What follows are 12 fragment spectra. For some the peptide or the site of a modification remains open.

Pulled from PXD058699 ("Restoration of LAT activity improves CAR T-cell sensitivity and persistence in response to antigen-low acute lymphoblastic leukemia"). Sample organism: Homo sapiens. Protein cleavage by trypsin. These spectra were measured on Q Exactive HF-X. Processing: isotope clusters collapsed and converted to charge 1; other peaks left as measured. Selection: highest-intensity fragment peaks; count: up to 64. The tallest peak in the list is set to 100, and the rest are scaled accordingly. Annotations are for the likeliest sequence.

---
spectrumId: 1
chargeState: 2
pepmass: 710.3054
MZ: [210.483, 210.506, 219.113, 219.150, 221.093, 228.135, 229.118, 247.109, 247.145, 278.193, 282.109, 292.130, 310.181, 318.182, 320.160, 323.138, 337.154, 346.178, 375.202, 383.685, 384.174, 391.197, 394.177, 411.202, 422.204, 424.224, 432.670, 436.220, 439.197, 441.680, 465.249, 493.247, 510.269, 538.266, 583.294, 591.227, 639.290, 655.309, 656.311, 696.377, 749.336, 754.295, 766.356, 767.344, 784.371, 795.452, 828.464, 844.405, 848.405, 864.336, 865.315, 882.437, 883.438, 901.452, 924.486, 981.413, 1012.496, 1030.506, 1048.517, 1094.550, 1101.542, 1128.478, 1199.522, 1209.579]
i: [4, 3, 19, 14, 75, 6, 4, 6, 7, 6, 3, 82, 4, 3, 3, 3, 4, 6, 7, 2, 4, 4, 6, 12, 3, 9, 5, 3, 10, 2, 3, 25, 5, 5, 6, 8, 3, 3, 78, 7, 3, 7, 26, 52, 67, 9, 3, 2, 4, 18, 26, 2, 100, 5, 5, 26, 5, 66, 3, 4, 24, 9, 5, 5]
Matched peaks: {"219.113": "int. AF", "219.150": "int. FV-CO", "221.093": "b2", "228.135": "int. VQ", "247.145": "int. FV", "292.130": "b3", "310.181": "y2", "318.182": "int. AFV", "375.202": "int. FVQ", "391.197": "int. VQY", "411.202": "a4", "424.224": "y3", "432.670": "y6-H2O(2+)", "439.197": "b4", "441.680": "y6(2+)", "493.247": "y4-H3PO4", "510.269": "a5", "538.266": "b5", "591.227": "y4", "656.311": "y5-H3PO4", "754.295": "y5", "784.371": "y6-H3PO4", "864.336": "y6-H2O", "865.315": "y6-NH3", "883.438": "y7-H3PO4", "981.413": "y7", "1030.506": "y8-H3PO4", "1101.542": "y9-H3PO4", "1128.478": "y8", "1199.522": "y9"}
Ranked matches:
- GYAFVQYS(+79.97)NER(+6.02), probability 0.99

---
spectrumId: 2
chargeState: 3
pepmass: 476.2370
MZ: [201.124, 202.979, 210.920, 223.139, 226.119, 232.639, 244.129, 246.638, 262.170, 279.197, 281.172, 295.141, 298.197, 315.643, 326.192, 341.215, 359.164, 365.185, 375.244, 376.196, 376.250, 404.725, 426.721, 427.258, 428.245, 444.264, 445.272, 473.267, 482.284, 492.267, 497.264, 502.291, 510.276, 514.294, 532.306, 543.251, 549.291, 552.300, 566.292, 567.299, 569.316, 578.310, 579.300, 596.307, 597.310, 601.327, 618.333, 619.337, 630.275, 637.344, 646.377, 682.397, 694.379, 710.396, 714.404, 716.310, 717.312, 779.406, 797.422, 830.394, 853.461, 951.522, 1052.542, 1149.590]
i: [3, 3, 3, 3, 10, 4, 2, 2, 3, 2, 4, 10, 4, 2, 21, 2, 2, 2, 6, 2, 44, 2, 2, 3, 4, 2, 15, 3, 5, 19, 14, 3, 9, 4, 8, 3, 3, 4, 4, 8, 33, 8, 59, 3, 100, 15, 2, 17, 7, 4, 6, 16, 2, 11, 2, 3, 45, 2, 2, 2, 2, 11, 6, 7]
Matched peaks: {"201.124": "int. SI", "223.139": "y4-H3PO4(2+)", "226.119": "int. PQ", "246.638": "b4-H2O(2+)", "262.170": "y2-NH3", "279.197": "y2", "298.197": "a2", "315.643": "y5(2+)", "326.192": "b2", "359.164": "y6(2+)", "376.250": "y3", "445.272": "y4-H3PO4", "482.284": "a4", "492.267": "b4-H2O", "510.276": "b4", "532.306": "y5-H3PO4", "543.251": "y4", "569.316": "a5", "579.300": "b5-H2O", "597.310": "b5", "619.337": "y6-H3PO4", "630.275": "y5", "682.397": "a6", "710.396": "b6", "717.312": "y6", "779.406": "b7-H2O", "797.422": "b7", "830.394": "y7"}
Ranked matches:
- R(+6.02)YPSSISSS(+79.97)PQK(+4.03), probability 0.98

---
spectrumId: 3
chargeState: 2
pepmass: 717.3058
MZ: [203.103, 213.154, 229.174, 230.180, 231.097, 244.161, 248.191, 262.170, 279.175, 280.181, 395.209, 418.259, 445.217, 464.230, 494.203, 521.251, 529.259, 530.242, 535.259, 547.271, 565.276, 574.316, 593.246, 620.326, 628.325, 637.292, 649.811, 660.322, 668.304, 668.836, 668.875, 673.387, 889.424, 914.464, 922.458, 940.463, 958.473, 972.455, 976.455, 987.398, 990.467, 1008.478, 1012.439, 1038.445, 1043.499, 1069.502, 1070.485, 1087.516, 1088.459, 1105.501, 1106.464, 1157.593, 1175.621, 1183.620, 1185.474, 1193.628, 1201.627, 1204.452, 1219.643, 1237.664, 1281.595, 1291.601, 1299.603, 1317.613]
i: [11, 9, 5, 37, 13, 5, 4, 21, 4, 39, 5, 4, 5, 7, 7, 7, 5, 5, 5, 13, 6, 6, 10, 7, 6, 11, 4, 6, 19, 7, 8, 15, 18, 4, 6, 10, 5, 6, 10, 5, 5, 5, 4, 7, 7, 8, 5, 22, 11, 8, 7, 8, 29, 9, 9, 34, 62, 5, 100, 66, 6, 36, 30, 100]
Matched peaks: {"213.154": "b2-NH3", "230.180": "b2", "262.170": "y2-H2O", "280.181": "y2", "395.209": "y3", "418.259": "b4", "464.230": "y4-H3PO4", "565.276": "y5-H3PO4", "574.316": "b6-H3PO4", "593.246": "b11-H3PO4(2+)", "673.387": "b7-H3PO4", "1106.464": "y10-H3PO4"}
Ranked matches:
- K(+4.03)PSTSS(+79.97)VTS(+79.97)DEK(+4.03), probability 0.30
- K(+4.03)PSTS(+79.97)SVTS(+79.97)DEK(+4.03), probability 0.20
- K(+4.03)PS(+79.97)TSSVTS(+79.97)DEK(+4.03), probability 0.10
- K(+4.03)PSTS(+79.97)SVT(+79.97)SDEK(+4.03), probability 0.10

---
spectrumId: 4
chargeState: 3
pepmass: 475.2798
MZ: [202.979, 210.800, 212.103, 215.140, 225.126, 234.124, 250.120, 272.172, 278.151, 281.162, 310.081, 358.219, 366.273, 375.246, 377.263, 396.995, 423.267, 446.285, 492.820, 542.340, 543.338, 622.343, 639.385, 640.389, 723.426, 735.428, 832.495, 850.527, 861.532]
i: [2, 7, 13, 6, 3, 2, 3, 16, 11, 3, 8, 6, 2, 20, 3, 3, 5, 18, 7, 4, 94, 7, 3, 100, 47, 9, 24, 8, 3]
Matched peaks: {"272.172": "b5(2+)", "446.285": "b4", "543.338": "b5", "640.389": "b6", "850.527": "b8"}
Ranked matches:
- SR(+6.02)VPPPPILLS(+79.97)R(+6.02), probability 0.25

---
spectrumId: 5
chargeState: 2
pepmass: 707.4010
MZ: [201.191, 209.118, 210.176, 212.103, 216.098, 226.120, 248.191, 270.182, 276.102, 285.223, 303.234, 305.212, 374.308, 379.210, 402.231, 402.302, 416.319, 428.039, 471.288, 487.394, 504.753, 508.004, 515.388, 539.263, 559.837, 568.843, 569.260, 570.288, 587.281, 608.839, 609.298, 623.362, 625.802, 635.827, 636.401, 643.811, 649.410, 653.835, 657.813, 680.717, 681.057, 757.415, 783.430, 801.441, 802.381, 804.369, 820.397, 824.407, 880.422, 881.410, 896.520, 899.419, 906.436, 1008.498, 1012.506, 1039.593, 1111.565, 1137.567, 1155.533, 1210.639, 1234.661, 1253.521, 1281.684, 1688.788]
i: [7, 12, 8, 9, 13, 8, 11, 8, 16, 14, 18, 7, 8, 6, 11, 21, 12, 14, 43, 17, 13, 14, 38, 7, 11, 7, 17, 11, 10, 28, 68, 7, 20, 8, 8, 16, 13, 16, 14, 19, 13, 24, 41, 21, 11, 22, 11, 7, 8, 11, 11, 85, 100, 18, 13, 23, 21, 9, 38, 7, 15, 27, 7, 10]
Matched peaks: {"212.103": "int. PGG", "216.098": "int. GGT", "248.191": "y2", "270.182": "int. AVV", "285.223": "b3-H2O", "303.234": "b3", "374.308": "a4", "402.302": "b4", "487.394": "a5", "515.388": "b5", "569.260": "y5-H2O", "587.281": "y5", "801.441": "y9-H3PO4", "802.381": "y8", "881.410": "y9-H2O", "899.419": "y9", "1012.506": "y10", "1111.565": "y11", "1210.639": "y12", "1281.684": "y13"}
Ranked matches:
- K(+4.03)AVVLPGGTATS(+79.97)PK(+4.03), probability 0.55
- K(+4.03)AVVLPGGTAT(+79.97)SPK(+4.03), probability 0.35
- K(+4.03)AVVLPGGT(+79.97)ATSPK(+4.03), probability 0.05

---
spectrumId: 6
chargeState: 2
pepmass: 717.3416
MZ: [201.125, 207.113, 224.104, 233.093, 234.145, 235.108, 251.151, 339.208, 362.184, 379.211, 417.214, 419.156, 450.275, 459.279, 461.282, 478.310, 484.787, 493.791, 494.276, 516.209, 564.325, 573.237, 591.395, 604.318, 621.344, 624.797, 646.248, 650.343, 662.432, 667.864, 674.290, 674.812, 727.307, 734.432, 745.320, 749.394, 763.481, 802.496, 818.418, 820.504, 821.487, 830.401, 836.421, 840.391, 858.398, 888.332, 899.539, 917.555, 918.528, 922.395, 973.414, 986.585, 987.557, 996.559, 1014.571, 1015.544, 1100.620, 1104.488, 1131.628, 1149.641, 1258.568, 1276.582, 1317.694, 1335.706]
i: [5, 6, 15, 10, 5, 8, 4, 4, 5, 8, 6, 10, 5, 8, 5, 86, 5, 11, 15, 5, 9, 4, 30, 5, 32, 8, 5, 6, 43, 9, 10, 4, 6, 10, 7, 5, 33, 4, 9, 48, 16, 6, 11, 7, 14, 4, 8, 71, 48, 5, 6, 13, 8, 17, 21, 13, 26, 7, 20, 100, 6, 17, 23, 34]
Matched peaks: {"201.125": "int. SL", "419.156": "b4-H3PO4", "450.275": "y9-H2O(2+)", "459.279": "y9(2+)", "461.282": "y4-NH3", "478.310": "y4", "493.791": "y10-H3PO4(2+)", "516.209": "b5-H3PO4", "573.237": "b6-H3PO4", "591.395": "y5", "662.432": "y6", "745.320": "b8-H3PO4", "763.481": "y7", "802.496": "y8-H2O", "820.504": "y8", "858.398": "b9-H3PO4", "899.539": "y9-H2O", "917.555": "y9", "986.585": "y10-H3PO4", "1149.641": "y11-H3PO4"}
Ranked matches:
- GEYS(+79.97)PGTALPSLR(+6.02), probability 0.99

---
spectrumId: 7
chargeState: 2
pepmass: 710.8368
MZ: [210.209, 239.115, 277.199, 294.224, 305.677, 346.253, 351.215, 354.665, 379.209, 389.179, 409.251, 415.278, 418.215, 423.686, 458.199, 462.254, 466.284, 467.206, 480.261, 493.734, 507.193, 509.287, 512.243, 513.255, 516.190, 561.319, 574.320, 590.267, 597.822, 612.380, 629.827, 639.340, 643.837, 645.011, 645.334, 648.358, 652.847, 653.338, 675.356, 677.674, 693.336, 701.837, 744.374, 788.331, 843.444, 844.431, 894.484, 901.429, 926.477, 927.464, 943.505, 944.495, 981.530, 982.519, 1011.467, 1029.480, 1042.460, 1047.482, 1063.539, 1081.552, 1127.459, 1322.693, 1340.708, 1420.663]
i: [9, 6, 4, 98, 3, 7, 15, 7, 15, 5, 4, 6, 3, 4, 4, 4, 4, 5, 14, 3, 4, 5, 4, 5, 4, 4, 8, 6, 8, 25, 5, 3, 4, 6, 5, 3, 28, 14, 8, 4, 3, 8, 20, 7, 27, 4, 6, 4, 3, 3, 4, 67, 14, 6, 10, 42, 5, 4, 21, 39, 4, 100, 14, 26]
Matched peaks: {"239.115": "int. HT", "277.199": "y2-NH3", "294.224": "y2", "351.215": "a4", "379.209": "b4", "409.251": "y3", "462.254": "b5-H2O", "480.261": "b5", "561.319": "b6-H2O", "590.267": "y9(2+)", "597.822": "y10-H3PO4(2+)", "648.358": "b7-H3PO4", "675.356": "y5", "701.837": "precursor-H2O(2+)", "744.374": "y6-H3PO4", "843.444": "y7-H3PO4", "944.495": "y8-H3PO4", "1029.480": "b10-H3PO4", "1042.460": "y8", "1081.552": "y9-H3PO4", "1127.459": "b10", "1420.663": "precursor"}
Ranked matches:
- GALHTVS(+79.97)HEDIR(+6.02), probability 0.98

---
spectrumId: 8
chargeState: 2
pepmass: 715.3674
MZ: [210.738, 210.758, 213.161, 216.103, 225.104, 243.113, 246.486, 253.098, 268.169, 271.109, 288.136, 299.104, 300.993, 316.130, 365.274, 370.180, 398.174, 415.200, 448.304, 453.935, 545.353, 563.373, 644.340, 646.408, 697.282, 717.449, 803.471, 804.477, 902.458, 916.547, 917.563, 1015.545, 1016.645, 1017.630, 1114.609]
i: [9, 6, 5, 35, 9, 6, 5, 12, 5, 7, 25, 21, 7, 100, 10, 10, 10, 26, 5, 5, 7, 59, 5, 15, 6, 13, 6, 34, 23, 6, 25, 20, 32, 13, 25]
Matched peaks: {"213.161": "int. VL", "288.136": "a2", "316.130": "b2", "365.274": "y3", "415.200": "b3", "448.304": "y4-H2O", "563.373": "y5", "646.408": "y6-H3PO4", "717.449": "y7-H3PO4", "804.477": "y8-H3PO4", "902.458": "y8", "917.563": "y9-H3PO4", "1015.545": "y9", "1016.645": "y10-H3PO4", "1114.609": "y10"}
Ranked matches:
- WEVLSAT(+79.97)PTTIK(+4.03), probability 0.95

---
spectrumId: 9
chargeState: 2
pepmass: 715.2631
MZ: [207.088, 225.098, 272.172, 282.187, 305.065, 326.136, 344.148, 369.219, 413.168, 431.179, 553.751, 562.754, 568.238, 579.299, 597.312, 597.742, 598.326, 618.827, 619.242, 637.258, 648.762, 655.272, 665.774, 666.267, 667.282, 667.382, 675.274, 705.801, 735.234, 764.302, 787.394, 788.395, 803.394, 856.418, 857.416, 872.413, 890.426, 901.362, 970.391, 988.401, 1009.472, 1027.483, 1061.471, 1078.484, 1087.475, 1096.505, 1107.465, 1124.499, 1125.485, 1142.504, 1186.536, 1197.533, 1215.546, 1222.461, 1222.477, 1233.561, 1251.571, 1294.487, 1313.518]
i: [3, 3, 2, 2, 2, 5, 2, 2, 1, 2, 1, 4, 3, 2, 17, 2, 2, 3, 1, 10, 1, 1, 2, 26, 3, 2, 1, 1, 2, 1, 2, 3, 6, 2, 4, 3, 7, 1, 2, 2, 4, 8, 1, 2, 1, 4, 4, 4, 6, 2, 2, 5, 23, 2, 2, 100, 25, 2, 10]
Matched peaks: {"207.088": "b2-H3PO4", "282.187": "y2", "305.065": "b2", "344.148": "b3-H3PO4", "369.219": "y3", "431.179": "b4-H3PO4", "568.238": "b5-H3PO4", "579.299": "y5-H2O", "597.312": "y5", "597.742": "y10-H3PO4(2+)", "598.326": "y5 M+1", "735.234": "b6-H3PO4", "803.394": "y7-H3PO4", "890.426": "y8-H3PO4", "901.362": "y7", "970.391": "y8-H2O", "988.401": "y8", "1027.483": "y9-H3PO4"}
Ranked matches:
- HS(+79.97)HSHS(+79.97)PMSTR(+6.02), probability 0.98

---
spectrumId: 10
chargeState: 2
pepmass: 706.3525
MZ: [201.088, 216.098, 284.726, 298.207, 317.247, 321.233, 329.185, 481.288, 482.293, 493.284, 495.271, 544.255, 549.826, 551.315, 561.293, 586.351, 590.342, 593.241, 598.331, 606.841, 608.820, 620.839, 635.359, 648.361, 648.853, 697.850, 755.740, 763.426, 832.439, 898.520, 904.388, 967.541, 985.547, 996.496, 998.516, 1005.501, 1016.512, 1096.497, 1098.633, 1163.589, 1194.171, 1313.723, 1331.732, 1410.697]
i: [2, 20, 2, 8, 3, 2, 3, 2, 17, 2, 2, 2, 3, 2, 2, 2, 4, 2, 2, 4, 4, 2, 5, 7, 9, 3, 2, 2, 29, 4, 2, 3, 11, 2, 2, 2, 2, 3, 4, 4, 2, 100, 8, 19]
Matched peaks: {"216.098": "b2", "298.207": "y2", "329.185": "b3", "482.293": "y4", "493.284": "y9-H3PO4(2+)", "549.826": "y10-H3PO4(2+)", "551.315": "y5-H3PO4", "606.841": "y11-H3PO4(2+)", "635.359": "b6", "763.426": "b7", "832.439": "b8-H3PO4", "898.520": "y8-H3PO4", "985.547": "y9-H3PO4", "996.496": "y8", "1096.497": "b10-H2O", "1098.633": "y10-H3PO4", "1163.589": "b11-H3PO4"}
Ranked matches:
- TNLSGR(+6.02)QS(+79.97)PSFK(+4.03), probability 0.99

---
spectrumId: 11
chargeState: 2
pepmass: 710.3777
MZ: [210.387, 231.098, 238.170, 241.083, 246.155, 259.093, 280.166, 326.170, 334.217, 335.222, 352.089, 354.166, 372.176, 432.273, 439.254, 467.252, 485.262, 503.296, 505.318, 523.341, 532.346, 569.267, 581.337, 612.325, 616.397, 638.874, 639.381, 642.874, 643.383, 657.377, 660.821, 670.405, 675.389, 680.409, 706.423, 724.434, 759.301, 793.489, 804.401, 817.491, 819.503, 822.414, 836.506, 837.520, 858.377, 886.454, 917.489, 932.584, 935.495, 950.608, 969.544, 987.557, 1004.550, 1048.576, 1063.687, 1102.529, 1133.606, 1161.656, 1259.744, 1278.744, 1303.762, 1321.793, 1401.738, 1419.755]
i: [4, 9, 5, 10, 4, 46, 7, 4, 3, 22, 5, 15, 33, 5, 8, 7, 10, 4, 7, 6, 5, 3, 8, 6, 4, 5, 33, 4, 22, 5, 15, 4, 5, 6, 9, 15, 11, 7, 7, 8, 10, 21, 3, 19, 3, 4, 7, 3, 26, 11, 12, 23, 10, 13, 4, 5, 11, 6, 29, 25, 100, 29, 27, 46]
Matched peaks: {"231.098": "a2", "238.170": "y2", "241.083": "b2-H2O", "259.093": "b2", "335.222": "y3", "352.089": "int. S(+79.97)PS", "354.166": "b3-H2O", "372.176": "b3", "467.252": "b4-H2O", "485.262": "b4", "532.346": "y10-H3PO4(2+)", "581.337": "y10(2+)", "724.434": "y7-H3PO4", "804.401": "y7-H2O", "817.491": "b7", "822.414": "y7", "837.520": "y8-H3PO4", "917.489": "y8-H2O", "935.495": "y8", "950.608": "y9-H3PO4", "987.557": "b9-H3PO4", "1048.576": "y9", "1063.687": "y10-H3PO4", "1161.656": "y10", "1419.755": "precursor"}
Ranked matches:
- EELLLGR(+6.02)TS(+79.97)PSK(+4.03), probability 0.80
- EELLLGR(+6.02)T(+79.97)SPSK(+4.03), probability 0.20

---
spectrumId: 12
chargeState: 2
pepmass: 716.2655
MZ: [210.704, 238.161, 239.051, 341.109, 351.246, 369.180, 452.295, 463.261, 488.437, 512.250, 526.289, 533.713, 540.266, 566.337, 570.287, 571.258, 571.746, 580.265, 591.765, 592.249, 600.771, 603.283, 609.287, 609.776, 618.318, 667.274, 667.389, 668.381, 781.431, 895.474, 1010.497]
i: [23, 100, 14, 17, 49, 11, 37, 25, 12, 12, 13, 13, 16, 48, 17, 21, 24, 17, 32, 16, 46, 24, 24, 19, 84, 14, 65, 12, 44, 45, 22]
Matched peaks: {"238.161": "y2", "351.246": "y3", "452.295": "y4", "540.266": "y10-H3PO4(2+)", "566.337": "y5", "667.274": "precursor-H3PO4(2+)", "667.389": "y6", "781.431": "y7", "895.474": "y8", "1010.497": "y9"}
Ranked matches:
- SS(+79.97)S(+79.97)DNNTNTLGR(+6.02), probability 0.45
- S(+79.97)SS(+79.97)DNNTNTLGR(+6.02), probability 0.30
- S(+79.97)S(+79.97)SDNNTNTLGR(+6.02), probability 0.20